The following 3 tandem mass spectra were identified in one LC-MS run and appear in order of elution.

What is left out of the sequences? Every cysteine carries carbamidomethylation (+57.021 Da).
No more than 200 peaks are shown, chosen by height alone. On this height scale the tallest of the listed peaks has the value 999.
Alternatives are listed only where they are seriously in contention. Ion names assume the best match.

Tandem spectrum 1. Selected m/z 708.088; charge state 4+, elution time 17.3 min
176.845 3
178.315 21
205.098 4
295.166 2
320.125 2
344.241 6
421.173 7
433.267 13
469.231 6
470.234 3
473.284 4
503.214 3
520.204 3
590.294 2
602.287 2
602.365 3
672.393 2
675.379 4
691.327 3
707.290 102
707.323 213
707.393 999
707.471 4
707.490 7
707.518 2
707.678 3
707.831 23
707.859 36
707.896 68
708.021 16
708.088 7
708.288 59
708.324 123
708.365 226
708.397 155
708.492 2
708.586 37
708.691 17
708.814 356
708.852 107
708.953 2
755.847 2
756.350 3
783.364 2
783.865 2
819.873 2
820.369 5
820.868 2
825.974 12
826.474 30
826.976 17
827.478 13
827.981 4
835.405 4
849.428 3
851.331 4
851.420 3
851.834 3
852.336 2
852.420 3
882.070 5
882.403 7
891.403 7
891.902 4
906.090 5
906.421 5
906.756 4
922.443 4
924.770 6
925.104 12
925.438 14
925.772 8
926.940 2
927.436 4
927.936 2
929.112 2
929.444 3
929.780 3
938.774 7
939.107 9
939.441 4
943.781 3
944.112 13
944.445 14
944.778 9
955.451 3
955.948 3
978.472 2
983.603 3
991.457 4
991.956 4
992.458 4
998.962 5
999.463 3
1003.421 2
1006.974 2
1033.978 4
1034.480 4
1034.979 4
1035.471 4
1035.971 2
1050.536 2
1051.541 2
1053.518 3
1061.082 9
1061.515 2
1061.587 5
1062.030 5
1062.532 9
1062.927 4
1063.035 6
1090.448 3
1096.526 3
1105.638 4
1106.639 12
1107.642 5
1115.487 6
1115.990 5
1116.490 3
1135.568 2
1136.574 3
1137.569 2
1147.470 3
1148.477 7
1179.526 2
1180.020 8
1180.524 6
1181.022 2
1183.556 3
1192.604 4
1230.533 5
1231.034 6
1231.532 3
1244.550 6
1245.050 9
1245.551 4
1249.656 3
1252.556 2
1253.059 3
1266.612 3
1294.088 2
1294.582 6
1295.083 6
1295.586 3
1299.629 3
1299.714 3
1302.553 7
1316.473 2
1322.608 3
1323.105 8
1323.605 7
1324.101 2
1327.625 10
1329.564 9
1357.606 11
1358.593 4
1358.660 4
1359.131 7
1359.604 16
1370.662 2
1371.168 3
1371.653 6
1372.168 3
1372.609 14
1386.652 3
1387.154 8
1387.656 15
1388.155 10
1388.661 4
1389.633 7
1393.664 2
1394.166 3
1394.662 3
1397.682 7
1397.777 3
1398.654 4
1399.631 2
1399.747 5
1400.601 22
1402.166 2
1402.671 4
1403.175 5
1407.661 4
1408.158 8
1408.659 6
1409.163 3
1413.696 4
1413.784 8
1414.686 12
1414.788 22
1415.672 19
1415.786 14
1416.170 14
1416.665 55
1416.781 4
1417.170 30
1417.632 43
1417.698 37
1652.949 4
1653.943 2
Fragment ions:
602.365  z5
849.428  z7
978.472  z8
1192.604  z10
344.241  c3
473.284  c4
675.379  c6
835.405  c7
922.443  c8
1050.536  c9
590.294  c10^2+
1266.612  c11
819.873  c14^2+
991.457  c17^2+
1179.526  c20^2+
820.369  c21^3+
1294.088  c22^2+
708.088  parent^4+
943.781  parent^3+
991.956  c17^2+ M+1
992.458  c17^2+ M+2
1051.541  c9 M+1
1294.582  c22^2+ M+1
1295.083  c22^2+ M+2
1295.586  c22^2+ M+3
Ranked matches:
1. VARETTCSKESNEELTESCETKKL, 0.90
Calculated mass: 2828.3168 Da

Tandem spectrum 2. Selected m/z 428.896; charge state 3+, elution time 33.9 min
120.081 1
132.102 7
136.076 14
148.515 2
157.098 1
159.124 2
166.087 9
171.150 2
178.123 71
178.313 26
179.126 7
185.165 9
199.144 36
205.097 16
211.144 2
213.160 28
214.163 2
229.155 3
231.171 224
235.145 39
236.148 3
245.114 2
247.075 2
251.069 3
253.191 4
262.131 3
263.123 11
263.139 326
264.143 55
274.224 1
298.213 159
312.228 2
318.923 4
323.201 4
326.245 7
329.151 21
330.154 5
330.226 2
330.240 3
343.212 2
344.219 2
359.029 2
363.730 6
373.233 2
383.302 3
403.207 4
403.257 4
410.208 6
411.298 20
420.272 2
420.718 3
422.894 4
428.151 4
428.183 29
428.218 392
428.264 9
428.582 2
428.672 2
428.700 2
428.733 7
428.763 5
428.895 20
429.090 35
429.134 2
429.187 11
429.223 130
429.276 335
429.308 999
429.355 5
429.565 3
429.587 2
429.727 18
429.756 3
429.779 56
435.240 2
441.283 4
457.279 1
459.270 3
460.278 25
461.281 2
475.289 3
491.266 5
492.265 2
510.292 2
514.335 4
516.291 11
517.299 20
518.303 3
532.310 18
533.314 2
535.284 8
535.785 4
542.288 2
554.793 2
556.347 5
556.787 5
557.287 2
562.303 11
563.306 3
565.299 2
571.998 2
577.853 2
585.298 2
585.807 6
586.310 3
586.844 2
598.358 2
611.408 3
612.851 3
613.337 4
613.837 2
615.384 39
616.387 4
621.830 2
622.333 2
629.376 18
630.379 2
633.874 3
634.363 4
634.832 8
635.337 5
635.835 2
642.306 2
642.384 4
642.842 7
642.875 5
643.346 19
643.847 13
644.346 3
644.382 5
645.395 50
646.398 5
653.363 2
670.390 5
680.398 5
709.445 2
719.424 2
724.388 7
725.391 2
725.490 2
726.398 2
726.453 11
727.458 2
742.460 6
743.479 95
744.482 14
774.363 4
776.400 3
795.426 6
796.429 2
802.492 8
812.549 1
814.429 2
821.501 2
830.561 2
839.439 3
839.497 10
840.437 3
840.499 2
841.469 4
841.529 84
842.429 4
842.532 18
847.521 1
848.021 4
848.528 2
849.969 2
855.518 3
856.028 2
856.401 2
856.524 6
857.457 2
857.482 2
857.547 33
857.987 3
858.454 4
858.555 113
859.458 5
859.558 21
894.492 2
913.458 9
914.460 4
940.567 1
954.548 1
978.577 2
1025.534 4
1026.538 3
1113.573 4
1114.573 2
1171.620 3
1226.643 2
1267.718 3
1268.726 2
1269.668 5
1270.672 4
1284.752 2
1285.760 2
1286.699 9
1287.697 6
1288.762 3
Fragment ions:
132.102  y1
373.233  z3
510.292  z4
724.388  z6
795.426  z7
894.492  z8
1025.534  z9
556.787  z10^2+
585.298  z11^2+
157.098  b2
491.266  c5
562.303  c6
776.400  c8
913.458  c9
535.284  c10^2+
585.807  c11^2+
725.391  z6+H
796.429  z7+H
1026.538  z9+H
1113.573  z10+H
422.894  parent-H2O^3+
428.895  parent^3+
642.842  parent^2+
492.265  c5 M+1
535.785  c10^2+ M+1
557.287  z10^2+ M+1
563.306  c6 M+1
586.310  c11^2+ M+1
726.398  z6+H M+1
914.460  c9 M+1
1114.573  z10+H M+1
Ranked matches:
1. VGSMVADVHRTL, 0.90
Calculated mass: 1283.6656 Da

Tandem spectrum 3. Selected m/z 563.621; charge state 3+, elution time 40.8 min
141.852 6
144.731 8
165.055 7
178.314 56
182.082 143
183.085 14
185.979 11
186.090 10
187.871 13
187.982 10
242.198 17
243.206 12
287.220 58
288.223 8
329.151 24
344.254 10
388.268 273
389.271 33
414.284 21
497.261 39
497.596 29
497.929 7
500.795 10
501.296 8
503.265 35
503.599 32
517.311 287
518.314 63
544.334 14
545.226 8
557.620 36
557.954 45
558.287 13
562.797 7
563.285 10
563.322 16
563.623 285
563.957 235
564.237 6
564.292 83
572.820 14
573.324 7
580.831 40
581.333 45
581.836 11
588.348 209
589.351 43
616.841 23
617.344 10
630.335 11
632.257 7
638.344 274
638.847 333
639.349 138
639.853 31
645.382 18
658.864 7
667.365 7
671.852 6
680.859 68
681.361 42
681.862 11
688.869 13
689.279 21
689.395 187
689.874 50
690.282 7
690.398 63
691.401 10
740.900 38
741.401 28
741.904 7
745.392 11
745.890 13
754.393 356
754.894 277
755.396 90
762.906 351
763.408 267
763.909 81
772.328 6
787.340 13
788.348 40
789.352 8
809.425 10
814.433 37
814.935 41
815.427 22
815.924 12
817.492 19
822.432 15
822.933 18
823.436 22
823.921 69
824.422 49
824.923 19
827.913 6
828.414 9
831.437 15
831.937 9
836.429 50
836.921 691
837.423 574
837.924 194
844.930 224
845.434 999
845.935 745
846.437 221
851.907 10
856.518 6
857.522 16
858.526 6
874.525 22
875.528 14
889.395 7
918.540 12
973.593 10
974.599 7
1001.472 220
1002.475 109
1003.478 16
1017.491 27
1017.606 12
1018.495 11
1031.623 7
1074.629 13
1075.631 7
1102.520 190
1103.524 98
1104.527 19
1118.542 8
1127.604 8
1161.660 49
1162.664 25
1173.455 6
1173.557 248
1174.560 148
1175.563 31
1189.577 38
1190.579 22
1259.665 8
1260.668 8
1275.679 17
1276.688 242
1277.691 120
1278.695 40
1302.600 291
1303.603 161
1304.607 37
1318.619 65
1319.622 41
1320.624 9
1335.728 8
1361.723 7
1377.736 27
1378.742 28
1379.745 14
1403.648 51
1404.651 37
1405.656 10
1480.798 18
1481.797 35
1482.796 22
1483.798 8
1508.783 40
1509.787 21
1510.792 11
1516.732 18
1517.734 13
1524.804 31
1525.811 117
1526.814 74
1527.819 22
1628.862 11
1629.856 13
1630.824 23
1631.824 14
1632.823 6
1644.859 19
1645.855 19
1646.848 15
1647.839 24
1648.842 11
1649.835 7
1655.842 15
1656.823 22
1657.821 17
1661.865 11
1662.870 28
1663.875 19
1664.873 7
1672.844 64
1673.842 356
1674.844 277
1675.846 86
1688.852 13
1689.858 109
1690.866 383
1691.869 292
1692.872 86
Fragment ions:
182.082  y1
329.151  y2
545.226  y4
632.257  y5
689.279  y6
788.348  y7
889.395  y8
1017.491  y9
1118.542  y10
1189.577  y11
1318.619  y12
772.328  z7
1001.472  z9
1102.520  z10
1173.557  z11
1302.600  z12
1403.648  z13
1516.732  z14
500.795  b9^2+
572.820  b11^2+
1259.665  b12
630.335  b12^2+
680.859  b13^2+
754.393  b14^2+
287.220  c2
388.268  c3
517.311  c4
588.348  c5
689.395  c6
918.540  c8
1017.606  c9
1074.629  c10
1161.660  c11
581.333  c11^2+
1276.688  c12
638.847  c12^2+
1377.736  c13
1524.804  c14
762.906  c14^2+
1002.475  z9+H
1103.524  z10+H
1174.560  z11+H
1303.603  z12+H
1404.651  z13+H
1517.734  z14+H
1127.604  b11-NH3
671.852  b13-H2O^2+
745.392  b14-H2O^2+
1275.679  c12-H
242.198  a2
557.620  parent-H2O^3+
563.623  parent^3+
844.930  parent^2+
1688.852  parent
183.085  y1 M+1
288.223  c2 M+1
389.271  c3 M+1
501.296  b9^2+ M+1
518.314  c4 M+1
557.954  parent-H2O^3+ M+1
558.287  parent-H2O^3+ M+2
563.957  parent^3+ M+1
564.292  parent^3+ M+2
573.324  b11^2+ M+1
581.836  c11^2+ M+1
589.351  c5 M+1
639.349  c12^2+ M+1
639.853  c12^2+ M+2
681.361  b13^2+ M+1
681.862  b13^2+ M+2
690.282  y6 M+1
690.398  c6 M+1
691.401  c6 M+2
745.890  b14-H2O^2+ M+1
754.894  b14^2+ M+1
755.396  b14^2+ M+2
763.408  c14^2+ M+1
763.909  c14^2+ M+2
789.352  y7 M+1
1003.478  z9+H M+1
1018.495  y9 M+1
1075.631  c10 M+1
1104.527  z10+H M+1
1162.664  c11 M+1
1175.563  z11+H M+1
1190.579  y11 M+1
1260.668  b12 M+1
1277.691  c12 M+1
1278.695  c12 M+2
1304.607  z12+H M+1
1319.622  y12 M+1
1320.624  y12 M+2
1378.742  c13 M+1
1379.745  c13 M+2
1405.656  z13+H M+1
Ranked matches:
1. RITEATKTVGSDTFY, 0.99
Calculated mass: 1687.8417 Da

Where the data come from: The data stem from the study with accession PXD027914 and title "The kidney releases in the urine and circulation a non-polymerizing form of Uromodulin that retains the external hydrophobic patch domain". In terms of species, the sample is from Homo sapiens. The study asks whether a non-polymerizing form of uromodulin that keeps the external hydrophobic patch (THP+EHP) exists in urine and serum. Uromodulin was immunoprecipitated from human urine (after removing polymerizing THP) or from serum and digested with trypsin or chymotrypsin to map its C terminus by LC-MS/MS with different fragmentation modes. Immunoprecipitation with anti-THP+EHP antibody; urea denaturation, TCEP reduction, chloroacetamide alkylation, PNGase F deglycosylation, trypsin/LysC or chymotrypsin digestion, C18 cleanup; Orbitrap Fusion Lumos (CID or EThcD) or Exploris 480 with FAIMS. Sample details: method: Orbitrap Fusion Lumos, chymotrypsin digest, EThcD. Protease for the digest: chymotrypsin. Fragmentation used: EThcD.